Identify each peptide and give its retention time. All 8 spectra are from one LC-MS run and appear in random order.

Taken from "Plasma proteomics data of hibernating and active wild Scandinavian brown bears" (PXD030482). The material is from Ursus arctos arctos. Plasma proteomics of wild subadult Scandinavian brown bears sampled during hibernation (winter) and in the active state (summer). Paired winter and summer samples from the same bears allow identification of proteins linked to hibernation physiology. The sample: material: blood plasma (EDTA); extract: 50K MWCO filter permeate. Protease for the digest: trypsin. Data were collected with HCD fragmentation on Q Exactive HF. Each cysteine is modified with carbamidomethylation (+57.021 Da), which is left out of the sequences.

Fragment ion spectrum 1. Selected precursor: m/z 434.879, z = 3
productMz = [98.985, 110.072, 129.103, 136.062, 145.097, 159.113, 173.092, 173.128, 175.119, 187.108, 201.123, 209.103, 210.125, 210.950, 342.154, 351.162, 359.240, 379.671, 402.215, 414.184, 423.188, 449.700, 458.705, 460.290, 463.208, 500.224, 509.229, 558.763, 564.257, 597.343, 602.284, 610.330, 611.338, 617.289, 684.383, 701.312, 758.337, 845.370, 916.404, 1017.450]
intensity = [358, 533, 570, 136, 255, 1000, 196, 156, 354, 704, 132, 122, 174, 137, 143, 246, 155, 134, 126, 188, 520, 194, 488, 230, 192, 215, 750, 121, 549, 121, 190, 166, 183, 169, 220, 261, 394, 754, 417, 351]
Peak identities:
ion	m/z
y1+ +R	175.12
y3+ +CQ	463.21
y4+ +T	564.26
y5+ +H	701.31
y5++	351.16
y6+ +G	758.34
y6++	379.67
y7+ +S	845.37
y7++	423.19
y8+ +A	916.40
y8++	458.71
y9+ +T	1017.45
y9++	509.23
y10++ +V	558.76
y11++ +S	602.28
b2+ +VS	187.11
y5-H2O++	342.15
y7-H2O++	414.18
y8-H2O++	449.70
y9-H2O++	500.22
a2+	159.11
int(TA-CO)	145.10
int(TA)	173.09
int(VT-CO)	173.13
int(VT)	201.12
immonium H	110.07
Suggested sequence: VSVTASGHTCQR
Reliability: confident, 99%
Elution time: 17.5 minutes

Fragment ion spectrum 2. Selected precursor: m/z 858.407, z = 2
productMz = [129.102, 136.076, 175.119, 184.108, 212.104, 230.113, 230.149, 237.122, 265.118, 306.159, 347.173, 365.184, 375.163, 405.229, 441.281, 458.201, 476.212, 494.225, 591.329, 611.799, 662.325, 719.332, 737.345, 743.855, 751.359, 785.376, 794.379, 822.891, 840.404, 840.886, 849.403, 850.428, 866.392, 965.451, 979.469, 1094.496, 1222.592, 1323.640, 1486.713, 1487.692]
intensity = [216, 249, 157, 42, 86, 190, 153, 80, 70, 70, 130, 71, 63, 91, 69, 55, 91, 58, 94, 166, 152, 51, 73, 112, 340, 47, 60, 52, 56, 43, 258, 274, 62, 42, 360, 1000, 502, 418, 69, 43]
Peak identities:
ion	m/z
y1+ +R	175.12
y2+ +M	306.16
y3+ +V	405.23
y5+ +SV	591.33
y6+ +C	751.36
y7+ +V	850.43
y8+ +E	979.47
y9+ +D	1094.50
y10+ +K	1222.59
y10++	611.80
y11+ +T	1323.64
y11++	662.33
y12+ +Y	1486.71
y12++	743.86
y13++ +T	794.38
y14++ +G	822.89
b3+ +AGT	230.11
b5+ +YT	494.23
b7+ +KD	737.35
b8+ +E	866.39
b9+ +V	965.45
y13-H2O++	785.38
b3-H2O+	212.10
b4-H2O+	375.16
b5-H2O+	476.21
b7-H2O+	719.33
precursor-H2O++	849.40
int(TK)	230.15
int(TY-CO)	237.12
int(TY)	265.12
immonium Y	136.08
Suggested sequence: AGTYTKDEVCSVVMR
Reliability: confident, 99%
Elution time: 23.6 minutes

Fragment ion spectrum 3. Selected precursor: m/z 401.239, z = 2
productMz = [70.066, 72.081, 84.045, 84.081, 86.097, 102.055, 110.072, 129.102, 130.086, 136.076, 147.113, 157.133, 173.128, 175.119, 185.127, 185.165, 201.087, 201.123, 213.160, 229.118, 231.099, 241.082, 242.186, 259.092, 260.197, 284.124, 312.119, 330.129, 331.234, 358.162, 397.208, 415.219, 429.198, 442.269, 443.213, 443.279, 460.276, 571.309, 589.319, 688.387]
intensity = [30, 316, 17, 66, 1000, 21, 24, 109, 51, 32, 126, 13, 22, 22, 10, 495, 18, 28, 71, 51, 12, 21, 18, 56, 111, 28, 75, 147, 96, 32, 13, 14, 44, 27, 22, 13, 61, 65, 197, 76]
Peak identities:
ion	m/z
y1+ +K	147.11
y2+ +L	260.20
y3+ +A	331.23
y4+ +E	460.28
y5+ +E	589.32
y6+ +V	688.39
b2+ +LV	213.16
y1-H2O+	129.10
y1-NH3+	130.09
y2-H2O+	242.19
y4-H2O+	442.27
y5-H2O+	571.31
a2+	185.17
int(AL-CO)	157.13
int(AL)	185.13
int(EA)	201.09
int(VE-CO)	201.12
int(VE)	229.12
int(EE-CO)	231.10
int(EE-H2O)	241.08
int(EE)	259.09
int(EEA-H2O)	312.12
int(EEA)	330.13
int(VEE)	358.16
int(VEEA)	429.20
int(EEAL)	443.21
immonium V	72.08
immonium E-H2O	84.05
immonium K-NH3	84.08
immonium L/I	86.10
immonium E	102.06
Suggested sequence: LVEEALK
Reliability: confident, 99%
Elution time: 21.2 minutes

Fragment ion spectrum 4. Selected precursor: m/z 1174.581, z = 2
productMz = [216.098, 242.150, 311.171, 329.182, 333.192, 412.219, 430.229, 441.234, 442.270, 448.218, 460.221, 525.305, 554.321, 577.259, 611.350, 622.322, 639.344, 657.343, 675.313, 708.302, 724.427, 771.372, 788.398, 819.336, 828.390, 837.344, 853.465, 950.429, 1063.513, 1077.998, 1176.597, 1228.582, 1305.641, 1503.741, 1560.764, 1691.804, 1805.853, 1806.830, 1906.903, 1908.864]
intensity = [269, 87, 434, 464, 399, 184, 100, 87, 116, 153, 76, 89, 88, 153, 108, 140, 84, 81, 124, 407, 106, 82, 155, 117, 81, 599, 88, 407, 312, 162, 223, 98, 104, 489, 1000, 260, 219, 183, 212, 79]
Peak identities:
ion	m/z
y2+ +WK	333.19
y3+ +D	448.22
y4+ +E	577.26
y5+ +M	708.30
y6+ +E	837.34
y7+ +I	950.43
y8+ +L	1063.51
y9+ +L	1176.60
y10+ +E	1305.64
y12+ +PT	1503.74
y13+ +G	1560.76
y14+ +M	1691.80
y15+ +N	1805.85
y16+ +T	1906.90
b3+ +ISQ	329.18
b4+ +L	442.27
b7+ +TNM	788.40
y6-H2O+	819.34
b3-H2O+	311.17
b5-H2O+	525.31
b6-H2O+	639.34
b7-NH3+	771.37
b8-NH3+	828.39
int(SQ)	216.10
int(QL)	242.15
int(SQLT)	430.23
int(PTEL)	441.23
int(LTNM)	460.22
int(PTELL)	554.32
Suggested sequence: ISQLTNMGPTELLIEMEDWK
Reliability: confident, 99%
Elution time: 43.3 minutes

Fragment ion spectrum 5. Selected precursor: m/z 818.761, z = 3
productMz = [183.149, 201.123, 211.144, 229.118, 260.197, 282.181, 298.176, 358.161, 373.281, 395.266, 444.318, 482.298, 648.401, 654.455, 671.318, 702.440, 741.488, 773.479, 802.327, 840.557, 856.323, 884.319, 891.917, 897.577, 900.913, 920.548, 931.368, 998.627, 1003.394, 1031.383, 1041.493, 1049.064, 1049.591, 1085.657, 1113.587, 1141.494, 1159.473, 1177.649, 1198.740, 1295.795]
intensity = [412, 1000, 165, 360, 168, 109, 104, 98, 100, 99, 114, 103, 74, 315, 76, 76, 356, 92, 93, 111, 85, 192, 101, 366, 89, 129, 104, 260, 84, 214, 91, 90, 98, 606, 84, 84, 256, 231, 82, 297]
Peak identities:
ion	m/z
y2+ +IK	260.20
y3+ +L	373.28
y4+ +A	444.32
y6+ +PL	654.46
y7+ +S	741.49
y8+ +V	840.56
y9+ +G	897.58
y10+ +T	998.63
y11+ +S	1085.66
y12+ +I	1198.74
y13+ +P	1295.80
y13++	648.40
y19++	1049.06
y20++ +E	1113.59
b2+ +DL	229.12
b3+ +E	358.16
b7+	884.32
b8+ +F	1031.38
b16++	900.91
b19++ +PLA	1041.49
b16-H2O++	891.92
a2+	201.12
a7+	856.32
a8+	1003.39
int(PI-CO)	183.15
int(PI)	211.14
int(PLA)	282.18
int(PIS)	298.18
int(PLAL)	395.27
Suggested sequence: DLENCDHFKPISTGVSPLALIK
Reliability: confident, 99%
Elution time: 35.0 minutes

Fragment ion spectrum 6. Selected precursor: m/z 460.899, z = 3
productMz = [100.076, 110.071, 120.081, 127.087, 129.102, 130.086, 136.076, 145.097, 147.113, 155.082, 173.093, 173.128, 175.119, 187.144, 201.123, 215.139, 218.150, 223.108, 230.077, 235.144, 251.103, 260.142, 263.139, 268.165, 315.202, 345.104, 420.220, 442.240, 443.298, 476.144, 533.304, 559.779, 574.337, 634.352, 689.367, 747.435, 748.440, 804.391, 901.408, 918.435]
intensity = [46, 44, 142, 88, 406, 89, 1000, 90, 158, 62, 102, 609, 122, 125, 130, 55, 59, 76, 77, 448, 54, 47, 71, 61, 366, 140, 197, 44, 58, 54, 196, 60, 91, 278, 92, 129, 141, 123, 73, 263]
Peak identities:
ion	m/z
y1+ +K	147.11
y2+ +A	218.15
y3+ +P	315.20
y4+ +K	443.30
y5+ +M	574.34
y6+ +D	689.37
y7+ +D	804.39
y8+ +N	918.44
y10++ +SL	559.78
b2+ +VY	263.14
y1-H2O+	129.10
y1-NH3+	130.09
y2-NH3+	201.12
y8-NH3+	901.41
a2+	235.14
int(YS-CO)	223.11
int(ND)	230.08
int(YS)	251.10
int(MK)	260.14
int(NDD)	345.10
int(NDDM)	476.14
immonium Y	136.08
Suggested sequence: VYSLNDDMKPAK
Reliability: confident, 99%
Elution time: 21.6 minutes

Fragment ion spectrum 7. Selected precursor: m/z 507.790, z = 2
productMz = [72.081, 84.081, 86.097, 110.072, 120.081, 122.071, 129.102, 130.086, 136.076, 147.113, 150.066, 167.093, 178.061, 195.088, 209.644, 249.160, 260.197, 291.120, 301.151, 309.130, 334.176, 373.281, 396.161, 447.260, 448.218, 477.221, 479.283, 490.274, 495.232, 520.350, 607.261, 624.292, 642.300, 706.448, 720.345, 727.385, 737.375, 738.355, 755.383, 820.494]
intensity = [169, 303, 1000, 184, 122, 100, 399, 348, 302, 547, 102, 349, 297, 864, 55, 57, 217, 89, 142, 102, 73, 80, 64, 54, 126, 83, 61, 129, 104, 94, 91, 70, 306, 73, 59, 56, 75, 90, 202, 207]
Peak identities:
ion	m/z
y1+ +K	147.11
y2+ +I	260.20
y3+ +L	373.28
y4+ +F	520.35
y6+ +SV	706.45
y7+ +N	820.49
y8++ +H	479.28
b2+ +GH	195.09
b3+ +N	309.13
b4+ +S	396.16
b5+ +V	495.23
b6+ +F	642.30
b7+ +L	755.38
y1-H2O+	129.10
y1-NH3+	130.09
b3-H2O+	291.12
b5-H2O+	477.22
b6-H2O+	624.29
b7-H2O+	737.38
b7-NH3+	738.36
a2+	167.09
a7+	727.39
int(NSV)	301.15
int(SVF)	334.18
int(SVFL)	447.26
int(NSVF)	448.22
immonium V	72.08
immonium K-NH3	84.08
immonium L/I	86.10
immonium H	110.07
immonium F	120.08
Suggested sequence: GHNSVFLIK
Reliability: confident, 99%
Elution time: 23.9 minutes

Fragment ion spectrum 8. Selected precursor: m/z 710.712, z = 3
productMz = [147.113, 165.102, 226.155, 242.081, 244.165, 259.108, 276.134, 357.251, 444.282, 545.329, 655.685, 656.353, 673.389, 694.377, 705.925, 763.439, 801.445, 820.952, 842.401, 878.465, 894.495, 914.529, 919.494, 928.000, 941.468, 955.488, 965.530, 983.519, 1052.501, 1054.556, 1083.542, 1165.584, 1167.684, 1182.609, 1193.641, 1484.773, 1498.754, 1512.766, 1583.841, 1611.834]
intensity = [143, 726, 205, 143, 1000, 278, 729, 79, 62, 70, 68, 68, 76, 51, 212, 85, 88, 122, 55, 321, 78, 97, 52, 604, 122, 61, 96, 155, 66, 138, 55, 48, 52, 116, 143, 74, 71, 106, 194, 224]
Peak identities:
ion	m/z
y1+ +K	147.11
y2+ +P	244.17
y3+ +L	357.25
y4+ +S	444.28
y5+ +T	545.33
y6+ +Q	673.39
y7+ +Q	801.45
y8+ +L	914.53
y12++	705.93
y13++ +D	763.44
y14++ +D	820.95
y15++ +D	878.47
y16++ +V	928.00
b2+ +FQ	276.13
y2-H2O+	226.16
y16-NH3++	919.49
b2-NH3+	259.11
Suggested sequence: FQVDDDNRLLLQQTSLPK
Reliability: confident, 99%
Further peaks fit a co-eluting peptide: VKDLATVYVDAVK/2 at m/z 710.91, with y6+ 694.38, y8+ 894.50, y9+ 965.53, y11+ 1193.64
Elution time: 30.7 minutes